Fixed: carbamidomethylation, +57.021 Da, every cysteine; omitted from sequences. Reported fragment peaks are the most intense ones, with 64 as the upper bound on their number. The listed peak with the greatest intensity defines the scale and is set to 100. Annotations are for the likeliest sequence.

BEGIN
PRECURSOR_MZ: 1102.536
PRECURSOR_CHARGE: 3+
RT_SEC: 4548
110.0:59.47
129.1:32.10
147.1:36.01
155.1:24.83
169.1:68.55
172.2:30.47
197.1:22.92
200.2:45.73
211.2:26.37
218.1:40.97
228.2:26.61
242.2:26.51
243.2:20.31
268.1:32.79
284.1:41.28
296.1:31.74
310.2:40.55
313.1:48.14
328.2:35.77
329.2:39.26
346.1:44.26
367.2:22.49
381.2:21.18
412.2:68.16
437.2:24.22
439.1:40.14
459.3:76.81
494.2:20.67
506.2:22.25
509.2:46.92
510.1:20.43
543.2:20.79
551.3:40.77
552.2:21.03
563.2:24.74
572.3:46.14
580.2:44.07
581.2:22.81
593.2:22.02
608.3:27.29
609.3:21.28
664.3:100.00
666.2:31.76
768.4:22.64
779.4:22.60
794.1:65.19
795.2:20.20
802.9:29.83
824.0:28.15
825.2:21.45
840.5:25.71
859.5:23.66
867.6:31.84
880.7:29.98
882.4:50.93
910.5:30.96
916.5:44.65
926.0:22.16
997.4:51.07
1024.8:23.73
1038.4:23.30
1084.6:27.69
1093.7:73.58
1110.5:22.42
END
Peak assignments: 147.1 is y1 +K | 218.1 is y2 +A | 346.1 is y3 +Q | 459.3 is y4 +L | 572.3 is y5 +I | 768.4 is y7 +PV | 882.4 is y9 +GG | 997.4 is y10 +D | 1110.5 is y11 +L | 313.1 is b3 +QAL | 802.9 is b15++ | 926.0 is b17++ +FV | 129.1 is y1-H2O | 328.2 is y3-H2O | 296.1 is b3-NH3 | 110.0 is immonium H
Sequence: QALENGDEEHGTSVHFVTDELDGGPVILQAK
Estimated confidence: fairly confident
Alternatives: none close
Calculated mass: 3304.5848 Da
Matched intensity: 29%
Backbone bonds with an ion: 12 of 30
Precursor neutral mass: 3304.586 Da

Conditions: The material is from Salmonella phage SPN3US. Proteins were subjected to digestion with trypsin. Acquisition instrument: Orbitrap Fusion Lumos. Fragment masses are of low resolution, good to about 0.5 m/z.